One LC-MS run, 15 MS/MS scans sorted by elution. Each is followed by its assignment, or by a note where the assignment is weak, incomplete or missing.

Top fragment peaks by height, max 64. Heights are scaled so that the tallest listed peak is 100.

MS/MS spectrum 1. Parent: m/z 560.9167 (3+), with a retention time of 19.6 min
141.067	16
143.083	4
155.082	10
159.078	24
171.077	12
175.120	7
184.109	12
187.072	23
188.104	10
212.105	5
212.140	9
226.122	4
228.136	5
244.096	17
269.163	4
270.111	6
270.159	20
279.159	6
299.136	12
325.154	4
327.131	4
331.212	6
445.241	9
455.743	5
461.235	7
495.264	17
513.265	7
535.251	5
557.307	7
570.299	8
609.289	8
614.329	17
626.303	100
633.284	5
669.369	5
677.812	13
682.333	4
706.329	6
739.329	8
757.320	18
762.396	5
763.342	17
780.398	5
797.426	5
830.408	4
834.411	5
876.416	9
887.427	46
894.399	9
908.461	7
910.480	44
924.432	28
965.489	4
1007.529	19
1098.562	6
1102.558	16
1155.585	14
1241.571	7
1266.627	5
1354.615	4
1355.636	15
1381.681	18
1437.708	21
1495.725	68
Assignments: 155.082 [b2], 175.120 [y1], 270.111 [b3], 299.136 [a4], 327.131 [b4], 626.303 [y6], 677.812 [y13++], 706.329 [y14++], 757.320 [b8], 924.432 [y9], 1241.571 [y12], 1354.615 [y13]
Call: GPDGP[Oxidation]P[Oxidation]GFP[Oxidation]GQP[Oxidation]GSHGR (40%)

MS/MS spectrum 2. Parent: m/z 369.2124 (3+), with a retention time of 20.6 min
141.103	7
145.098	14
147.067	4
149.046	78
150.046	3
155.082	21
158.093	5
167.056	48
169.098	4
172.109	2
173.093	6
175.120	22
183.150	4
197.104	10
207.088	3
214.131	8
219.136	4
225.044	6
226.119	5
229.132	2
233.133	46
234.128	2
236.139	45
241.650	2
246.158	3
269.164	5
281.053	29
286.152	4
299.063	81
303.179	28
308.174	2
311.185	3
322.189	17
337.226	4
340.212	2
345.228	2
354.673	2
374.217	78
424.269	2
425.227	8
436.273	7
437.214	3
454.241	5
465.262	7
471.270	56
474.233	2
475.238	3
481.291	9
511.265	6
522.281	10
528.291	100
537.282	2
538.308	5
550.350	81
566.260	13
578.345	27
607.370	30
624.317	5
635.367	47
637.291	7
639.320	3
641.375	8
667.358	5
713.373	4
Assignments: 141.103 [int(PA-CO)], 155.082 [int(PG)], 158.093 [y1-NH3], 169.098 [int(PA)], 175.120 [y1], 197.104 [b2-NH3], 214.131 [b2], 226.119 [int(GPA)], 229.132 [y2-NH3], 233.133 [b5++], 236.139 [y5++], 246.158 [y2], 286.152 [y3-NH3], 303.179 [y3], 311.185 [b3], 374.217 [y4], 454.241 [y5-NH3], 465.262 [b5], 471.270 [y5], 511.265 [y6-NH3], 528.291 [y6], 550.350 [a6], 578.345 [b6], 607.370 [a7], 635.367 [b7], 641.375 [y7]
Call: GRPGPIGPAGAR (99%)

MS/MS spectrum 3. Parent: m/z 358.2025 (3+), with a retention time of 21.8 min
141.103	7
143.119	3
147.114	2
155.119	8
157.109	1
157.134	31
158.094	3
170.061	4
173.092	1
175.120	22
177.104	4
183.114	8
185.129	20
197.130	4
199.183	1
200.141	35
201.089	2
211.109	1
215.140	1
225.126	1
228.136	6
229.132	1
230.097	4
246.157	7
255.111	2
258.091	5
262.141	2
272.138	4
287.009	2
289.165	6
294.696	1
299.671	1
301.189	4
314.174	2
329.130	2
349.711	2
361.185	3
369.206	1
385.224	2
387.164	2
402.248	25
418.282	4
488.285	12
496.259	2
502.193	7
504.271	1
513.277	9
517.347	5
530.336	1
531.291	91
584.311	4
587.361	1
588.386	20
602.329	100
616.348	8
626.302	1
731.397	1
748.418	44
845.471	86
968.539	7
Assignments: 157.109 [y1-H2O], 158.094 [y1-NH3], 175.120 [y1], 200.141 [a2], 211.109 [b2-NH3], 228.136 [b2], 294.696 [y5++], 329.130 [int(PC[Carbamidomethyl]A)], 418.282 [y3], 517.347 [y4], 588.386 [y5], 731.397 [y6-NH3], 748.418 [y6], 845.471 [y7]
Call: NIPC[Carbamidomethyl]AVTK[Methyl]R (90%)

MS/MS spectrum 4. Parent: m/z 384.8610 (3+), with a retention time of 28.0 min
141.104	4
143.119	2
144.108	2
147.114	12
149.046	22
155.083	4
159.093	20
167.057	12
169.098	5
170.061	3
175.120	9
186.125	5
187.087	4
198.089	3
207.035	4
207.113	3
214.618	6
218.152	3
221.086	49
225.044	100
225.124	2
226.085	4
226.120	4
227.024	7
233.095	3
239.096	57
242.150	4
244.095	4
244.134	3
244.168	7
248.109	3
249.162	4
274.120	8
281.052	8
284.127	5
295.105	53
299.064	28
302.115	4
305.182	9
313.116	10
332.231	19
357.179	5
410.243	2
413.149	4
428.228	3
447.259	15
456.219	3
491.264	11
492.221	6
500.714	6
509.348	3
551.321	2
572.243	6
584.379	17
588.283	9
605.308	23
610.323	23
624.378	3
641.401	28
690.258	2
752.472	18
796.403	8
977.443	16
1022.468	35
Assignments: 147.114 [y1], 159.093 [W immonium], 225.124 [b2-NH3], 242.150 [b2], 332.231 [y2], 357.179 [b3], 447.259 [y3], 456.219 [y6++], 610.323 [y4], 796.403 [y5], 1022.468 [y7-NH3]
Call: IQDWYDK[Carbamidomethyl]K (75%)

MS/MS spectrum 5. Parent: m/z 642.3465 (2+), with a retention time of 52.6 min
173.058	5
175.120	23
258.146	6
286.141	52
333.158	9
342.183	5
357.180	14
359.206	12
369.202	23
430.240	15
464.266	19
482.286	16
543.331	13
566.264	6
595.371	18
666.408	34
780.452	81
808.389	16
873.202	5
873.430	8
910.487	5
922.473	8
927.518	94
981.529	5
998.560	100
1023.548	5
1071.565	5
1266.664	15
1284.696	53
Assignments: 173.058 [b2], 175.120 [y1], 258.146 [a3], 286.141 [b3], 333.158 [int(AFN)], 357.180 [b4], 369.202 [y2], 464.266 [y7++], 482.286 [y3], 595.371 [y4], 666.408 [y5], 780.452 [y6], 910.487 [y7-NH3], 927.518 [y7], 981.529 [y8-NH3], 998.560 [y8]
Call: DGLAFNALIH[Carbamidomethyl]R (90%)

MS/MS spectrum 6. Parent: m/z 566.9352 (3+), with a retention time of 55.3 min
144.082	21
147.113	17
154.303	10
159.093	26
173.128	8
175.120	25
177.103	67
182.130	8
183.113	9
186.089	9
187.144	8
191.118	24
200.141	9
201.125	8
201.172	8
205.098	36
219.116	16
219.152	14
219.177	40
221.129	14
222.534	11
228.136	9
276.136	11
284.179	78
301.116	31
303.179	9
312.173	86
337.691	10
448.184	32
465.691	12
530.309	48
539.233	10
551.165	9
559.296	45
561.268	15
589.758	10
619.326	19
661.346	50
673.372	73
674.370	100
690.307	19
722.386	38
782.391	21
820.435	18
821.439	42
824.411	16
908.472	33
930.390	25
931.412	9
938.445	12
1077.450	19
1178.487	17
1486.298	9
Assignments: 175.120 [y1], 186.089 [b2], 301.116 [b3], 303.179 [y2], 448.184 [b4], 530.309 [y4], 561.268 [b5], 661.346 [y5], 690.307 [b6], 824.411 [y6], 938.445 [y7]
Call: [Carbamidomethyl]-AGDFLEANYMNLQR (70%)

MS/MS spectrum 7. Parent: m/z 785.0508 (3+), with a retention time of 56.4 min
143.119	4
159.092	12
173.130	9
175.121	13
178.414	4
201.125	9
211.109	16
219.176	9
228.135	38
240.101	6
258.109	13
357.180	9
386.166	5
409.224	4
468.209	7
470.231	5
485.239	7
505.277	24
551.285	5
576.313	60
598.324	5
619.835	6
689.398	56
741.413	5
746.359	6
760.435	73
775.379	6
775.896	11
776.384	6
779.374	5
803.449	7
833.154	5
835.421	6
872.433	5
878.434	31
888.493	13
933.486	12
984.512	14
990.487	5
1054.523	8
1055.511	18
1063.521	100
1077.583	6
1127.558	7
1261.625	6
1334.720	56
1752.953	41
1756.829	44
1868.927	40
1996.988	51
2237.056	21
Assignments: 159.092 [W immonium], 173.130 [int(LS-CO)], 175.121 [y1], 201.125 [int(LS)], 211.109 [b2-NH3], 228.135 [b2], 240.101 [int(QE-H2O)], 258.109 [int(QE)], 357.180 [b3], 468.209 [b4-NH3], 485.239 [b4], 505.277 [y4], 576.313 [y5], 598.324 [b5], 689.398 [y6], 760.435 [y7], 779.374 [precursor-NH3+++], 878.434 [y15++], 888.493 [y8], 990.487 [y17-NH3++], 1054.523 [b9-NH3], 1063.521 [y18++], 1127.558 [y19++], 1868.927 [y16], 1996.988 [y17], 2237.056 [y19-NH3]
Call: VQEQLSSLWEENQALATQTR with a sodium ion in place of a proton (+21.982 Da); the site is not settled (90%)

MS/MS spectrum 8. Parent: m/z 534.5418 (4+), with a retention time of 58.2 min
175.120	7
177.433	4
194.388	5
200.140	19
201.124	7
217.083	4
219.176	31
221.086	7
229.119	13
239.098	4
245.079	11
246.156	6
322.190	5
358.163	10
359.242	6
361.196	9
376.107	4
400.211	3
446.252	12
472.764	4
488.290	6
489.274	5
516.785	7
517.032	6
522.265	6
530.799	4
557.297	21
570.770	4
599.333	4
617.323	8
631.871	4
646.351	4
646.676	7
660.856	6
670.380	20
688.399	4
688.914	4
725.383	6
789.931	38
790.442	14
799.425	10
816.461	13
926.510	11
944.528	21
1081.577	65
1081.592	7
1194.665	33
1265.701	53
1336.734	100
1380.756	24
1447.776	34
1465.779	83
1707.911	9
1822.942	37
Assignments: nothing assigned
Call: no reliable match

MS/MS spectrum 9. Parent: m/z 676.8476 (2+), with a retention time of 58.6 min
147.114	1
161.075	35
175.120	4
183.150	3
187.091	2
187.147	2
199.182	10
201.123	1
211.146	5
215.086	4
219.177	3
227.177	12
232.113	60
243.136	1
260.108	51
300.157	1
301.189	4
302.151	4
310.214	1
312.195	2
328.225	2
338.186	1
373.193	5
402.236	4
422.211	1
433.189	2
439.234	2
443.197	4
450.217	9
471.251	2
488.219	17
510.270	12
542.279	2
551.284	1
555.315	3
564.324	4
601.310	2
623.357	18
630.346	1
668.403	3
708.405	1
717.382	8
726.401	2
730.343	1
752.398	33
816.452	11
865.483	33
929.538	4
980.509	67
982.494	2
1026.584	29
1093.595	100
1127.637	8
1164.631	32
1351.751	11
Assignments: 161.075 [a1], 175.120 [y1], 232.113 [a2], 243.136 [int(IE)], 260.108 [b2], 300.157 [int(ALD)], 338.186 [y2], 373.193 [b3], 439.234 [y3], 471.251 [int(LDIE)], 488.219 [b4], 510.270 [y4], 601.310 [b5], 623.357 [y5], 730.343 [b6], 752.398 [y6], 865.483 [y7], 980.509 [y8], 1093.595 [y9], 1164.631 [y10]
Call: [Carbamidomethyl]-MALDIEIATYR (85%)

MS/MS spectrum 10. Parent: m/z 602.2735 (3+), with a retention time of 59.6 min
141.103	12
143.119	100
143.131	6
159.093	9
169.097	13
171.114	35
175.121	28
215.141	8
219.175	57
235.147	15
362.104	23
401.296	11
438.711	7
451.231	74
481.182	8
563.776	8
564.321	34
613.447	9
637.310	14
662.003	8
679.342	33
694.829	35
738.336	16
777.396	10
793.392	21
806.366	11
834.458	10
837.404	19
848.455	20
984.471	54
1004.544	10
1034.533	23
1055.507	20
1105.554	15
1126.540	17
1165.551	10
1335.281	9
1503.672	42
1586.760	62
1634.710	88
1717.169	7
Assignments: 143.119 [a2], 171.114 [b2], 362.104 [int(MDD)], 563.776 [y9++], 637.310 [y10++], 694.829 [y11++], 738.336 [y5], 837.404 [y6], 984.471 [y7], 1055.507 [y8], 1126.540 [y9], 1503.672 [y12], 1634.710 [y13]
Call: AVMDDFAAFVEKC[Propionamide]C[Carbamidomethyl]K (75%)

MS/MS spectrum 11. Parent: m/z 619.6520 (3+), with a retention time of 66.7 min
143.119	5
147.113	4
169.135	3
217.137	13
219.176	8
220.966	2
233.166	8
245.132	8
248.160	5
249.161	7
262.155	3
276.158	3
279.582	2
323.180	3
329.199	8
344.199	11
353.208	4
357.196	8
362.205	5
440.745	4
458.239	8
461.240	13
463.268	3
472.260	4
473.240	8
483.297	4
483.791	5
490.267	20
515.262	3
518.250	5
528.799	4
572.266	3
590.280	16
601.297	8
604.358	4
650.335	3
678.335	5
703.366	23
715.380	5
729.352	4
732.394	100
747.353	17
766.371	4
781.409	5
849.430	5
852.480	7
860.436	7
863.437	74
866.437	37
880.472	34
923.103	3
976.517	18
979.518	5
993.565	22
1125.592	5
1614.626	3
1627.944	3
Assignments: 143.119 [a1], 147.113 [y1], 276.158 [y2], 329.199 [a2], 357.196 [b2], 458.239 [b3], 461.240 [y4], 490.267 [y8++], 515.262 [b4], 572.266 [y5-H2O], 590.280 [y5], 650.335 [a5], 678.335 [b5], 703.366 [y6], 747.353 [b6-H2O], 860.436 [b7-H2O], 866.437 [y7], 979.518 [y8]
Call: [Carbamidomethyl]-LWTGYSLLYLEGQEK (70%)

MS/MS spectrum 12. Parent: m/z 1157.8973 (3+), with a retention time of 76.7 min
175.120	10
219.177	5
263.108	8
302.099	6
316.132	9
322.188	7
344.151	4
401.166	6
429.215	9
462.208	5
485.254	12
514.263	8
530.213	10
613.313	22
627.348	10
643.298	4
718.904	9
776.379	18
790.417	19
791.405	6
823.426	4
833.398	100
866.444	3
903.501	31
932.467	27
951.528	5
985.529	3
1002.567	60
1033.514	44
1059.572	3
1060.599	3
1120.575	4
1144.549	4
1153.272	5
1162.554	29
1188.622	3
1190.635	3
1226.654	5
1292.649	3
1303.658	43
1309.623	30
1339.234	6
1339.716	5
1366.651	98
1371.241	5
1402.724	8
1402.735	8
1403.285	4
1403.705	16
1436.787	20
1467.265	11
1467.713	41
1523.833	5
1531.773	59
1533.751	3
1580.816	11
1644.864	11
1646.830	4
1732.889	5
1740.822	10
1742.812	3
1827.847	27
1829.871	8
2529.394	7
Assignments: 175.120 [y1], 302.099 [int(GED)], 322.188 [y2], 401.166 [int(VGED)], 462.208 [int(SC[Carbamidomethyl]LT)], 485.254 [y3], 514.263 [b4], 613.313 [y4], 627.348 [b5], 776.379 [y5], 790.417 [b6], 833.398 [y6], 866.444 [b15++], 903.501 [b7], 932.467 [y7], 985.529 [b8-NH3], 1002.567 [b8], 1033.514 [y8], 1059.572 [b9], 1144.549 [y9-H2O], 1162.554 [y9], 1188.622 [b10], 1303.658 [b11], 1309.623 [y10], 1366.651 [y11], 1402.724 [b12], 1467.713 [y12], 1531.773 [b13], 1644.864 [b14], 1740.822 [y14], 1827.847 [y15]
Call: NEK[Methyl]QLYLVGEDVEISC[Carbamidomethyl]LTGFETVGYQYFR (75%); or NE[Methyl]KQLYLVGEDVEISC[Carbamidomethyl]LTGFETVGYQYFR (15%)

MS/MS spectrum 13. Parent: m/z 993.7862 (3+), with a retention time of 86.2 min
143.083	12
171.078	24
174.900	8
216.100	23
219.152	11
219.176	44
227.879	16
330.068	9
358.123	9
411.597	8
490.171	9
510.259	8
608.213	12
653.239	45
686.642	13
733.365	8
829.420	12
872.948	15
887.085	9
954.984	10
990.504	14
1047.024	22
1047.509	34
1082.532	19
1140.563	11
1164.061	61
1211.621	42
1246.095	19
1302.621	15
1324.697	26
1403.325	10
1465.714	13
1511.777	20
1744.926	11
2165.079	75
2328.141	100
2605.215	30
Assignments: 216.100 [b2], 358.123 [b3-H2O], 490.171 [b4], 653.239 [b5], 829.420 [y13++], 872.948 [y14++], 1047.024 [y17++], 1082.532 [y18++], 1140.563 [y9], 1164.061 [y19++], 1211.621 [y10], 1302.621 [y21++], 1324.697 [y11]
Call: [Carbamidomethyl]-GTC[Carbamidomethyl]NYYANAYSFWLATIERSEMFK (35%)

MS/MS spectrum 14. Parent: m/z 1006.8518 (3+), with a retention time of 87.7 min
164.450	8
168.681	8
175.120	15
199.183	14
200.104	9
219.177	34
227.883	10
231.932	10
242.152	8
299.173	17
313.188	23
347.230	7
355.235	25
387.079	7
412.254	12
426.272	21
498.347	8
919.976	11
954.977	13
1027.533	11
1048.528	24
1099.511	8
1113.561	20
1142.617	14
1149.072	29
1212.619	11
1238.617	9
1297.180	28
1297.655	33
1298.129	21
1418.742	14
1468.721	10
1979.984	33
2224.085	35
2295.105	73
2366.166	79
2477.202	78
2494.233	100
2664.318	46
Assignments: 175.120 [y1], 199.183 [a2], 200.104 [int(QA)], 242.152 [int(LQ)], 299.173 [int(QAV)], 313.188 [int(LQA)], 355.235 [b3], 412.254 [int(LQAV)], 426.272 [b4], 954.977 [y17++], 1212.619 [y10], 1238.617 [b13], 1468.721 [y12], 1979.984 [y18], 2224.085 [y20], 2295.105 [y21], 2366.166 [y22], 2477.202 [y23-NH3], 2494.233 [y23], 2664.318 [y25]
Call: ILQAVQAAEDAAGQALQQADH[Carbamidomethyl]TWATVVR (35%)

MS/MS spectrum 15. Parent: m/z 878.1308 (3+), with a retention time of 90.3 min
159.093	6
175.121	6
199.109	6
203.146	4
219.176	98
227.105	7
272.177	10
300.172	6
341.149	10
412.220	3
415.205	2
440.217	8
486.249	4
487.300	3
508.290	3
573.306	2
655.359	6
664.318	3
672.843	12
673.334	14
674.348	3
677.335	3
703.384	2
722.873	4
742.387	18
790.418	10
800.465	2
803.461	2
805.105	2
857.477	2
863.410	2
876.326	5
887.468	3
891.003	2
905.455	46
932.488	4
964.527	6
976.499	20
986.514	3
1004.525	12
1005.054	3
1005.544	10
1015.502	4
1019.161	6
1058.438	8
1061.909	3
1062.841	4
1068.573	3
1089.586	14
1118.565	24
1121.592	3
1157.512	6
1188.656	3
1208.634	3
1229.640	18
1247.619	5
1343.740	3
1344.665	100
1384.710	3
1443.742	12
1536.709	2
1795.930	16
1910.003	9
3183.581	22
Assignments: 159.093 [W immonium], 175.121 [y1], 199.109 [int(PE-CO)], 227.105 [int(PE)], 272.177 [a2], 300.172 [b2], 341.149 [int(PEN)], 440.217 [int(VPEN)], 486.249 [b3], 508.290 [y4], 655.359 [y5], 664.318 [y11-NH3++], 672.843 [y11++], 742.387 [y6], 905.455 [y7], 976.499 [b7], 986.514 [y8-H2O], 1004.525 [y8], 1089.586 [b8], 1118.565 [y9], 1188.656 [b9], 1247.619 [y10], 1344.665 [y11], 1443.742 [y12]
Call: WLWLDYVLVVPENVYSFGYLR selected as M+1 (99%)

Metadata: The sample is from Homo sapiens. Sample details: material: laser-microdissected glomeruli (FFPE kidney biopsy); clinical group: dense deposit disease. Proteolytic enzyme: trypsin.